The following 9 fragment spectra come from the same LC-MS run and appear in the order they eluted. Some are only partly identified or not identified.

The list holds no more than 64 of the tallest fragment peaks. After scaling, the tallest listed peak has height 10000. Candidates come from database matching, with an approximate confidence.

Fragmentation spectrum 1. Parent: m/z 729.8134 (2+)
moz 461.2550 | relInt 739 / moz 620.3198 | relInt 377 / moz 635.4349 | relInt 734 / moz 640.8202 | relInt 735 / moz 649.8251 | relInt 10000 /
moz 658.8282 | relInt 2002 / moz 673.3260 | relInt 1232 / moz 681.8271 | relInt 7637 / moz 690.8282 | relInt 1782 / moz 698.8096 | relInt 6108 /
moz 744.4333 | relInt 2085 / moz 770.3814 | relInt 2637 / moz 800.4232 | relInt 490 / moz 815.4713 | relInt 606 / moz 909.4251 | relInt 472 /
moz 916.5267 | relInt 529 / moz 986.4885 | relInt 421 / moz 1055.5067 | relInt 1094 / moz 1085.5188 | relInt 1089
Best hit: IYASSS[Phospho]PPDTGQR
Est. probability: 55%
Alternative assignments: IYASS[Phospho]SPPDTGQR (20%); IYAS[Phospho]SSPPDTGQR (15%)
The doubt is over which residue is modified.
Measured neutral mass: 1457.612 Da
Fragment matches for the leading candidate:
moz 461.2550 | relInt 739 | label y4+ / moz 620.3198 | relInt 377 | label unassigned / moz 635.4349 | relInt 734 | label unassigned / moz 640.8202 | relInt 735 | label unassigned / moz 649.8251 | relInt 10000 | label unassigned /
moz 658.8282 | relInt 2002 | label unassigned / moz 673.3260 | relInt 1232 | label y6+ / moz 681.8271 | relInt 7637 | label unassigned / moz 690.8282 | relInt 1782 | label unassigned / moz 698.8096 | relInt 6108 | label unassigned /
moz 744.4333 | relInt 2085 | label unassigned / moz 770.3814 | relInt 2637 | label y7+ / moz 800.4232 | relInt 490 | label unassigned / moz 815.4713 | relInt 606 | label unassigned / moz 909.4251 | relInt 472 | label unassigned /
moz 916.5267 | relInt 529 | label unassigned / moz 986.4885 | relInt 421 | label unassigned / moz 1055.5067 | relInt 1094 | label unassigned / moz 1085.5188 | relInt 1089 | label unassigned

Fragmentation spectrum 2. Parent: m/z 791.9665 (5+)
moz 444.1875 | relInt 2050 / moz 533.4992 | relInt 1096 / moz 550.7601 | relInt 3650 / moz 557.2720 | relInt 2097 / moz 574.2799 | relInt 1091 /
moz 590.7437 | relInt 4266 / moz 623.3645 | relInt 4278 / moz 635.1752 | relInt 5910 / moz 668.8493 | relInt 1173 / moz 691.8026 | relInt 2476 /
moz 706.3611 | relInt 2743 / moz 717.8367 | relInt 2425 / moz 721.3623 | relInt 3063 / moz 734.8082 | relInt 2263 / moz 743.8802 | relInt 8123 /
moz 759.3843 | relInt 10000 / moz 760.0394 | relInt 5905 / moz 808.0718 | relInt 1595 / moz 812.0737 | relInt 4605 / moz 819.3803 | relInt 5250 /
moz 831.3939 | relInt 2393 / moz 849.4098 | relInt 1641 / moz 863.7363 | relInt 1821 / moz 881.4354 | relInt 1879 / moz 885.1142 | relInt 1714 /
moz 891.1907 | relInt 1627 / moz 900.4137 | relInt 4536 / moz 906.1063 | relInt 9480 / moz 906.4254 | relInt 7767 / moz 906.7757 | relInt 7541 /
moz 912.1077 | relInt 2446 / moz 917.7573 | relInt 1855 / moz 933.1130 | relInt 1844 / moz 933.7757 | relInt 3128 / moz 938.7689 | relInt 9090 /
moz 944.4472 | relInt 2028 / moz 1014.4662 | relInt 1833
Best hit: NNSQIASGQNQPQAAAGSHQLSM[Oxidation]GQPHNAAGPS[Phospho]PHTLR
Est. probability: 90%
Alternative assignments: none
Formula: C158H252N57O59PS | Measured neutral mass: 3954.796 Da | Order taken from the database: N1-Q4, A6-Q9, A14-Q25, P26-A30, G31-S33, P34-R38
Fragment matches:
moz 444.1875 | relInt 2050 | label b4+ / moz 533.4992 | relInt 1096 | label unassigned / moz 550.7601 | relInt 3650 | label unassigned / moz 557.2720 | relInt 2097 | label b5+ / moz 574.2799 | relInt 1091 | label unassigned /
moz 590.7437 | relInt 4266 | label unassigned / moz 623.3645 | relInt 4278 | label y5+ / moz 635.1752 | relInt 5910 | label unassigned / moz 668.8493 | relInt 1173 | label y13-H3PO4++ / moz 691.8026 | relInt 2476 | label unassigned /
moz 706.3611 | relInt 2743 | label unassigned / moz 717.8367 | relInt 2425 | label y13++ / moz 721.3623 | relInt 3063 | label unassigned / moz 734.8082 | relInt 2263 | label unassigned / moz 743.8802 | relInt 8123 | label unassigned /
moz 759.3843 | relInt 10000 | label unassigned / moz 760.0394 | relInt 5905 | label unassigned / moz 808.0718 | relInt 1595 | label unassigned / moz 812.0737 | relInt 4605 | label unassigned / moz 819.3803 | relInt 5250 | label unassigned /
moz 831.3939 | relInt 2393 | label unassigned / moz 849.4098 | relInt 1641 | label unassigned / moz 863.7363 | relInt 1821 | label y25+++ / moz 881.4354 | relInt 1879 | label unassigned / moz 885.1142 | relInt 1714 | label unassigned /
moz 891.1907 | relInt 1627 | label unassigned / moz 900.4137 | relInt 4536 | label b9+ / moz 906.1063 | relInt 9480 | label unassigned / moz 906.4254 | relInt 7767 | label y26+++ / moz 906.7757 | relInt 7541 | label unassigned /
moz 912.1077 | relInt 2446 | label unassigned / moz 917.7573 | relInt 1855 | label unassigned / moz 933.1130 | relInt 1844 | label unassigned / moz 933.7757 | relInt 3128 | label unassigned / moz 938.7689 | relInt 9090 | label y27+++ /
moz 944.4472 | relInt 2028 | label y8+ / moz 1014.4662 | relInt 1833 | label b10+

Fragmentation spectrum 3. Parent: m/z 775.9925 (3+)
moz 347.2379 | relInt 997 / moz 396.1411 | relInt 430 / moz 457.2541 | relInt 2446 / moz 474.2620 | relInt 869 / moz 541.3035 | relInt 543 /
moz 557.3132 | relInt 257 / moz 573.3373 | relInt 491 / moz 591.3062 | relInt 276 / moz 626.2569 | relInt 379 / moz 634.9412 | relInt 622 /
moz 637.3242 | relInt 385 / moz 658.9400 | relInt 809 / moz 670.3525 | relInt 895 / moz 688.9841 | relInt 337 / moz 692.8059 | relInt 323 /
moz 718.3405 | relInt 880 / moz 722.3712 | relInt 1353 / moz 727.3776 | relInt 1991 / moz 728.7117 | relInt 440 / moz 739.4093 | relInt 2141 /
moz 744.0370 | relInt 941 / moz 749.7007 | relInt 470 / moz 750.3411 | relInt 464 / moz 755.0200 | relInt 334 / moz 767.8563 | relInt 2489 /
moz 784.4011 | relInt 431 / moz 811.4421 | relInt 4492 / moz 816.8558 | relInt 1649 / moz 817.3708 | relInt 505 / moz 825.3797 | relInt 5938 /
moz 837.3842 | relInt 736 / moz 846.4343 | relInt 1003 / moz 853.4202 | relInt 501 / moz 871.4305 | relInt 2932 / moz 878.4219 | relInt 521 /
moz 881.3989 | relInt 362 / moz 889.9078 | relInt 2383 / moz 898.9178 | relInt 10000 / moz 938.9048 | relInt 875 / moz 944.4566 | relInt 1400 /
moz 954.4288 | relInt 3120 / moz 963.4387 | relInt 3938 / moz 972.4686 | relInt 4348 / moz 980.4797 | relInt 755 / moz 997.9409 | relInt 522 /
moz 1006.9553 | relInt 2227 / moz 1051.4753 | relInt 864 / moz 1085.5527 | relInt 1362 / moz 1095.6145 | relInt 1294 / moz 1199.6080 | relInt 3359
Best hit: AGSSEFDS[Phospho]EHNLTSNEGHSLK
Est. probability: 99%
Alternative assignments: none
Formula: C92H141N28O41P | Measured neutral mass: 2324.956 Da | Order taken from the database: A1-D7, S8-H10, G17-K21
Fragment matches:
moz 347.2379 | relInt 997 | label unassigned / moz 396.1411 | relInt 430 | label unassigned / moz 457.2541 | relInt 2446 | label unassigned / moz 474.2620 | relInt 869 | label unassigned / moz 541.3035 | relInt 543 | label y5+ /
moz 557.3132 | relInt 257 | label unassigned / moz 573.3373 | relInt 491 | label unassigned / moz 591.3062 | relInt 276 | label y11-H2O++ / moz 626.2569 | relInt 379 | label unassigned / moz 634.9412 | relInt 622 | label unassigned /
moz 637.3242 | relInt 385 | label unassigned / moz 658.9400 | relInt 809 | label unassigned / moz 670.3525 | relInt 895 | label y6+ / moz 688.9841 | relInt 337 | label unassigned / moz 692.8059 | relInt 323 | label unassigned /
moz 718.3405 | relInt 880 | label unassigned / moz 722.3712 | relInt 1353 | label unassigned / moz 727.3776 | relInt 1991 | label unassigned / moz 728.7117 | relInt 440 | label unassigned / moz 739.4093 | relInt 2141 | label unassigned /
moz 744.0370 | relInt 941 | label unassigned / moz 749.7007 | relInt 470 | label unassigned / moz 750.3411 | relInt 464 | label unassigned / moz 755.0200 | relInt 334 | label unassigned / moz 767.8563 | relInt 2489 | label y14-H3PO4++ /
moz 784.4011 | relInt 431 | label y7+ / moz 811.4421 | relInt 4492 | label unassigned / moz 816.8558 | relInt 1649 | label y14++ / moz 817.3708 | relInt 505 | label unassigned / moz 825.3797 | relInt 5938 | label y15-H3PO4++ /
moz 837.3842 | relInt 736 | label unassigned / moz 846.4343 | relInt 1003 | label unassigned / moz 853.4202 | relInt 501 | label y8-H2O+ / moz 871.4305 | relInt 2932 | label y8+ / moz 878.4219 | relInt 521 | label unassigned /
moz 881.3989 | relInt 362 | label unassigned / moz 889.9078 | relInt 2383 | label unassigned / moz 898.9178 | relInt 10000 | label y16-H3PO4++ / moz 938.9048 | relInt 875 | label y16-H2O++ / moz 944.4566 | relInt 1400 | label unassigned /
moz 954.4288 | relInt 3120 | label unassigned / moz 963.4387 | relInt 3938 | label y17-H3PO4++ / moz 972.4686 | relInt 4348 | label y9+ / moz 980.4797 | relInt 755 | label unassigned / moz 997.9409 | relInt 522 | label unassigned /
moz 1006.9553 | relInt 2227 | label y18-H3PO4++ / moz 1051.4753 | relInt 864 | label unassigned / moz 1085.5527 | relInt 1362 | label y10+ / moz 1095.6145 | relInt 1294 | label unassigned / moz 1199.6080 | relInt 3359 | label y11+

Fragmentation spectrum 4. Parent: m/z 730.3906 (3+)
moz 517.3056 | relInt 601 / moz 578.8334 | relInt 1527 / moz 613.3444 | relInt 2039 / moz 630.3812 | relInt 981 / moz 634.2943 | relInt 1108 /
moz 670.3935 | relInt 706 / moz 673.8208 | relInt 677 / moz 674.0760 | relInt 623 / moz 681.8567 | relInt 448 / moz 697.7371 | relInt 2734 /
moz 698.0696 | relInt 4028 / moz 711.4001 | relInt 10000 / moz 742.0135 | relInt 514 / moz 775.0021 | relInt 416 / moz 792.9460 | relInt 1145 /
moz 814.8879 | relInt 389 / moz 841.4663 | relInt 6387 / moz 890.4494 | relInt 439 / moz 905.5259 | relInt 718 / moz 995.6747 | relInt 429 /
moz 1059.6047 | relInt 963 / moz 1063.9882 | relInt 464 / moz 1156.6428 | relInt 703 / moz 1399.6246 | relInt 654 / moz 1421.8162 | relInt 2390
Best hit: APLKPYPVS[Phospho]PSDKVLIQEK
Est. probability: 90%
Alternative assignments: none
Formula: C98H162N23O31P | Measured neutral mass: 2188.150 Da | Order taken from the database: A1-K4, P5-Y6, P7-S9, S11-V14, L15-K19
Fragment matches:
moz 517.3056 | relInt 601 | label unassigned / moz 578.8334 | relInt 1527 | label y10++ / moz 613.3444 | relInt 2039 | label unassigned / moz 630.3812 | relInt 981 | label y5+ / moz 634.2943 | relInt 1108 | label unassigned /
moz 670.3935 | relInt 706 | label b6+ / moz 673.8208 | relInt 677 | label unassigned / moz 674.0760 | relInt 623 | label unassigned / moz 681.8567 | relInt 448 | label unassigned / moz 697.7371 | relInt 2734 | label prec-H3PO4+++ /
moz 698.0696 | relInt 4028 | label prec-H3PO4+++ isotope / moz 711.4001 | relInt 10000 | label y13-H3PO4++ / moz 742.0135 | relInt 514 | label unassigned / moz 775.0021 | relInt 416 | label unassigned / moz 792.9460 | relInt 1145 | label unassigned /
moz 814.8879 | relInt 389 | label unassigned / moz 841.4663 | relInt 6387 | label y15-H3PO4++ / moz 890.4494 | relInt 439 | label y15++ / moz 905.5259 | relInt 718 | label unassigned / moz 995.6747 | relInt 429 | label unassigned /
moz 1059.6047 | relInt 963 | label y9+ / moz 1063.9882 | relInt 464 | label unassigned / moz 1156.6428 | relInt 703 | label unassigned / moz 1399.6246 | relInt 654 | label unassigned / moz 1421.8162 | relInt 2390 | label unassigned

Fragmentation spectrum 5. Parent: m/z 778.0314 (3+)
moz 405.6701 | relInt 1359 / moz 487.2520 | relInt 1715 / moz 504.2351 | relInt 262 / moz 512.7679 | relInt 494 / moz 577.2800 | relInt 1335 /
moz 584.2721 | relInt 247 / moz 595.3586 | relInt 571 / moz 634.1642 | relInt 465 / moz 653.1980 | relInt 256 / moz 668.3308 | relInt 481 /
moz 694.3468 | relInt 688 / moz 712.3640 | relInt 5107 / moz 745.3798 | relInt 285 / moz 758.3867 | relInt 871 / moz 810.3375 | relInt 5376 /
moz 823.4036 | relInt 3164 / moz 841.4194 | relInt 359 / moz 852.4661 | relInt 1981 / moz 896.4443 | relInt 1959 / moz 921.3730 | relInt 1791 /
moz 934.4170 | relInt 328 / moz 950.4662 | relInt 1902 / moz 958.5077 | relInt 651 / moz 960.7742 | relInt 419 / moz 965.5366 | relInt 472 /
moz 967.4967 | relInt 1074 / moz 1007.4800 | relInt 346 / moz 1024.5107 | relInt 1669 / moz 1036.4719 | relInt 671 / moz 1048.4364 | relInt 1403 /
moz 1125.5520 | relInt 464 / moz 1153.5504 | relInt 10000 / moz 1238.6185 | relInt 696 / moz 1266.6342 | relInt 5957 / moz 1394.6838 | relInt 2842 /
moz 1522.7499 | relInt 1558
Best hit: ADDPLRLDQELQQPQT[Phospho]QEK
Est. probability: 90%
Alternative assignments: none
Formula: C94H155N28O39P | Measured neutral mass: 2331.072 Da | Order taken from the database: A1-R6, L7-D8, P14-K19
Fragment matches:
moz 405.6701 | relInt 1359 | label y6++ / moz 487.2520 | relInt 1715 | label y4-H3PO4+ / moz 504.2351 | relInt 262 | label b9-NH3++ / moz 512.7679 | relInt 494 | label unassigned / moz 577.2800 | relInt 1335 | label b10++ /
moz 584.2721 | relInt 247 | label unassigned / moz 595.3586 | relInt 571 | label internal-PLRLD / moz 634.1642 | relInt 465 | label unassigned / moz 653.1980 | relInt 256 | label unassigned / moz 668.3308 | relInt 481 | label b6+ /
moz 694.3468 | relInt 688 | label unassigned / moz 712.3640 | relInt 5107 | label y6-H3PO4+ / moz 745.3798 | relInt 285 | label prec-H3PO4+++ / moz 758.3867 | relInt 871 | label unassigned / moz 810.3375 | relInt 5376 | label y6+ /
moz 823.4036 | relInt 3164 | label unassigned / moz 841.4194 | relInt 359 | label unassigned / moz 852.4661 | relInt 1981 | label unassigned / moz 896.4443 | relInt 1959 | label b8+ / moz 921.3730 | relInt 1791 | label y7-NH3+ /
moz 934.4170 | relInt 328 | label unassigned / moz 950.4662 | relInt 1902 | label unassigned / moz 958.5077 | relInt 651 | label unassigned / moz 960.7742 | relInt 419 | label unassigned / moz 965.5366 | relInt 472 | label unassigned /
moz 967.4967 | relInt 1074 | label unassigned / moz 1007.4800 | relInt 346 | label b9-NH3+ / moz 1024.5107 | relInt 1669 | label b9+ / moz 1036.4719 | relInt 671 | label unassigned / moz 1048.4364 | relInt 1403 | label y8-H2O+ /
moz 1125.5520 | relInt 464 | label a10+ / moz 1153.5504 | relInt 10000 | label b10+ / moz 1238.6185 | relInt 696 | label unassigned / moz 1266.6342 | relInt 5957 | label b11+ / moz 1394.6838 | relInt 2842 | label b12+ /
moz 1522.7499 | relInt 1558 | label b13+

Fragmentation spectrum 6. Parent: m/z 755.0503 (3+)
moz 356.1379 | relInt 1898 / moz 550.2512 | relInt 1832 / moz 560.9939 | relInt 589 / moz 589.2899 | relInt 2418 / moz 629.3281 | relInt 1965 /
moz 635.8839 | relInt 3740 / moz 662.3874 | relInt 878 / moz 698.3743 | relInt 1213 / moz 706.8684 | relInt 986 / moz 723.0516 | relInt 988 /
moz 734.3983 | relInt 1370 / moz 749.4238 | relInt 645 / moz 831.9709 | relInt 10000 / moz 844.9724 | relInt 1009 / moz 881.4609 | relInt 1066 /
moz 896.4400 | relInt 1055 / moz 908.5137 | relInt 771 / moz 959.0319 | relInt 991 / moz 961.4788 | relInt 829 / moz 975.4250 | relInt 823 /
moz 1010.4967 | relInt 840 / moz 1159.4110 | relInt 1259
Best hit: TFLDKDAQRLS[Phospho]PIPEEVPK
Est. probability: 90%
Alternative assignments: none
Formula: C98H160N25O34P | Measured neutral mass: 2262.129 Da | Order taken from the database: T1-S11, P12-I13, P14-E15, E16-V17, P18-K19
Fragment matches:
moz 356.1379 | relInt 1898 | label unassigned / moz 550.2512 | relInt 1832 | label unassigned / moz 560.9939 | relInt 589 | label unassigned / moz 589.2899 | relInt 2418 | label unassigned / moz 629.3281 | relInt 1965 | label b11-H3PO4++ /
moz 635.8839 | relInt 3740 | label unassigned / moz 662.3874 | relInt 878 | label unassigned / moz 698.3743 | relInt 1213 | label y6+ / moz 706.8684 | relInt 986 | label unassigned / moz 723.0516 | relInt 988 | label unassigned /
moz 734.3983 | relInt 1370 | label b13-H3PO4++ / moz 749.4238 | relInt 645 | label unassigned / moz 831.9709 | relInt 10000 | label unassigned / moz 844.9724 | relInt 1009 | label y15-H3PO4++ / moz 881.4609 | relInt 1066 | label unassigned /
moz 896.4400 | relInt 1055 | label b15++ / moz 908.5137 | relInt 771 | label y8+ / moz 959.0319 | relInt 991 | label y17-H3PO4++ / moz 961.4788 | relInt 829 | label unassigned / moz 975.4250 | relInt 823 | label unassigned /
moz 1010.4967 | relInt 840 | label b17++ / moz 1159.4110 | relInt 1259 | label unassigned

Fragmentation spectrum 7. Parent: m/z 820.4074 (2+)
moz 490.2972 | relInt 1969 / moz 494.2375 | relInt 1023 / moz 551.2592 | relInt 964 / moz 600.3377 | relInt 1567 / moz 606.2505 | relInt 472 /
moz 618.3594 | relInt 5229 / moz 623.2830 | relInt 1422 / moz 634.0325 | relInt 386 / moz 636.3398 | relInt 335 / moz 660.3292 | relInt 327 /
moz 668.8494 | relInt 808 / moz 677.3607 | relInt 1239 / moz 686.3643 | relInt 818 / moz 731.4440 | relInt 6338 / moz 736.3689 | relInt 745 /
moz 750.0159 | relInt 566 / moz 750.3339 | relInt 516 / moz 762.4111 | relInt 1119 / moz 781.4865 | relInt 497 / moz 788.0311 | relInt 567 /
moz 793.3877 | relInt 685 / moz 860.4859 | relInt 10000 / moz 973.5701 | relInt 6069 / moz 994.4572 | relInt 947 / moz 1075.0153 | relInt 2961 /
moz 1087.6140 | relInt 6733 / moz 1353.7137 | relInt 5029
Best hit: GLS[Phospho]SQNLEIQTTLR
Est. probability: 50%
Alternative assignments: GLSS[Phospho]QNLEIQTTLR (50%)
The doubt is over which residue is modified.
Measured neutral mass: 1638.800 Da
Fragment matches for the leading candidate:
moz 490.2972 | relInt 1969 | label y4+ / moz 494.2375 | relInt 1023 | label unassigned / moz 551.2592 | relInt 964 | label unassigned / moz 600.3377 | relInt 1567 | label unassigned / moz 606.2505 | relInt 472 | label unassigned /
moz 618.3594 | relInt 5229 | label y5+ / moz 623.2830 | relInt 1422 | label unassigned / moz 634.0325 | relInt 386 | label unassigned / moz 636.3398 | relInt 335 | label unassigned / moz 660.3292 | relInt 327 | label unassigned /
moz 668.8494 | relInt 808 | label unassigned / moz 677.3607 | relInt 1239 | label unassigned / moz 686.3643 | relInt 818 | label y12-H3PO4++ / moz 731.4440 | relInt 6338 | label y6+ / moz 736.3689 | relInt 745 | label unassigned /
moz 750.0159 | relInt 566 | label unassigned / moz 750.3339 | relInt 516 | label unassigned / moz 762.4111 | relInt 1119 | label unassigned / moz 781.4865 | relInt 497 | label unassigned / moz 788.0311 | relInt 567 | label unassigned /
moz 793.3877 | relInt 685 | label unassigned / moz 860.4859 | relInt 10000 | label y7+ / moz 973.5701 | relInt 6069 | label y8+ / moz 994.4572 | relInt 947 | label unassigned / moz 1075.0153 | relInt 2961 | label unassigned /
moz 1087.6140 | relInt 6733 | label y9+ / moz 1353.7137 | relInt 5029 | label unassigned

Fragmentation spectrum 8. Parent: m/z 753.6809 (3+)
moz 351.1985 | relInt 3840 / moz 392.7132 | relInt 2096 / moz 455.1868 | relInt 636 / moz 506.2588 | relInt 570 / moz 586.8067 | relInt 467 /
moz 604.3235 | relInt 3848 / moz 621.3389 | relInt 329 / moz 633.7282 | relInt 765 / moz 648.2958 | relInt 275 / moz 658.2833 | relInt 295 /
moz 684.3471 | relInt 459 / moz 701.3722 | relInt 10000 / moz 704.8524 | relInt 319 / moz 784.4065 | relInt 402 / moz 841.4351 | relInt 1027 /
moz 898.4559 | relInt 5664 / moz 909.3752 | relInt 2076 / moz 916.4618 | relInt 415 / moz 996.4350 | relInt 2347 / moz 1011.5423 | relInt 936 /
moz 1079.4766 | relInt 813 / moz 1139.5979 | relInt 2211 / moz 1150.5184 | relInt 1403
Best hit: FGQAATM[Oxidation]EGIGAIGGT[Phospho]PPAFNR
Est. probability: 90%
Alternative assignments: none
Formula: C95H148N27O33PS | Measured neutral mass: 2258.021 Da | Order taken from the database: F1-G9, I10-G11, G14-T16, P18-R22
Fragment matches:
moz 351.1985 | relInt 3840 | label unassigned / moz 392.7132 | relInt 2096 | label y7-H3PO4++ / moz 455.1868 | relInt 636 | label unassigned / moz 506.2588 | relInt 570 | label unassigned / moz 586.8067 | relInt 467 | label unassigned /
moz 604.3235 | relInt 3848 | label y5+ / moz 621.3389 | relInt 329 | label unassigned / moz 633.7282 | relInt 765 | label unassigned / moz 648.2958 | relInt 275 | label unassigned / moz 658.2833 | relInt 295 | label unassigned /
moz 684.3471 | relInt 459 | label y6-NH3+ / moz 701.3722 | relInt 10000 | label y6+ / moz 704.8524 | relInt 319 | label unassigned / moz 784.4065 | relInt 402 | label y7-H3PO4+ / moz 841.4351 | relInt 1027 | label y8-H3PO4+ /
moz 898.4559 | relInt 5664 | label y9-H3PO4+ / moz 909.3752 | relInt 2076 | label b9+ / moz 916.4618 | relInt 415 | label unassigned / moz 996.4350 | relInt 2347 | label y9+ / moz 1011.5423 | relInt 936 | label y10-H3PO4+ /
moz 1079.4766 | relInt 813 | label b11+ / moz 1139.5979 | relInt 2211 | label y12-H3PO4+ / moz 1150.5184 | relInt 1403 | label b12+

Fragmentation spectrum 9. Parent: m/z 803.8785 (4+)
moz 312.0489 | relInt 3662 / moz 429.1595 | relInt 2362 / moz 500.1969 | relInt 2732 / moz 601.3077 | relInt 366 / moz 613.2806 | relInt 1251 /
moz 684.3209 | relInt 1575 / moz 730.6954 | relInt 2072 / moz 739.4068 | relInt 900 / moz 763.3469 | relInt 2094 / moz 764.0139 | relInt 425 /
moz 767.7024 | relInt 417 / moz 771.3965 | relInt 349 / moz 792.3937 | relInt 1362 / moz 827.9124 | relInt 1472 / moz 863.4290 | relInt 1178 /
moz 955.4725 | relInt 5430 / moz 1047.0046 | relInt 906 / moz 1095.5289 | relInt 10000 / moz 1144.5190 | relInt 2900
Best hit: [Acetyl]-ADEAALALQPGGS[Phospho]PSAAGADREAASSPAGEPLR
Est. probability: 90%
Alternative assignments: none
Formula: C130H211N40O53P | Measured neutral mass: 3211.485 Da | Order taken from the database: A1-A4, L8-Q9, P10-S13, P14-S15, G18-S26, P27-R33
Fragment matches:
moz 312.0489 | relInt 3662 | label unassigned / moz 429.1595 | relInt 2362 | label b4+ / moz 500.1969 | relInt 2732 | label b5+ / moz 601.3077 | relInt 366 | label unassigned / moz 613.2806 | relInt 1251 | label b6+ /
moz 684.3209 | relInt 1575 | label b7+ / moz 730.6954 | relInt 2072 | label unassigned / moz 739.4068 | relInt 900 | label y7+ / moz 763.3469 | relInt 2094 | label y24+++ / moz 764.0139 | relInt 425 | label unassigned /
moz 767.7024 | relInt 417 | label unassigned / moz 771.3965 | relInt 349 | label unassigned / moz 792.3937 | relInt 1362 | label y16++ / moz 827.9124 | relInt 1472 | label y17++ / moz 863.4290 | relInt 1178 | label y18++ /
moz 955.4725 | relInt 5430 | label y20++ / moz 1047.0046 | relInt 906 | label y23-H3PO4++ / moz 1095.5289 | relInt 10000 | label y24-H3PO4++ / moz 1144.5190 | relInt 2900 | label y24++

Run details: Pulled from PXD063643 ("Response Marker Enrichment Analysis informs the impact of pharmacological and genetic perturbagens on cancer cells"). Derived from Homo sapiens. This study builds and validates an enrichment method, Response Marker Enrichment Analysis, for inferring the effects of drugs on cancer cells from proteomics data. In this phosphoproteomics set, three acute myeloid leukaemia cell lines (P31/FUJ, MV4-11, HL-60) were treated with cytarabine for 2, 6 or 24 hours or left as controls, in triplicate, to build compound activity marker signatures. Sample conditions: strain: HL-60; material: acute myeloid leukaemia cell line cells; health: acute myeloid leukaemia; treatment: cytarabine; dose: 2 µM; time: 2 h; extract: phosphopeptide enrichment (TiO2). Protease for the digest: trypsin. Instrument of acquisition: Q Exactive.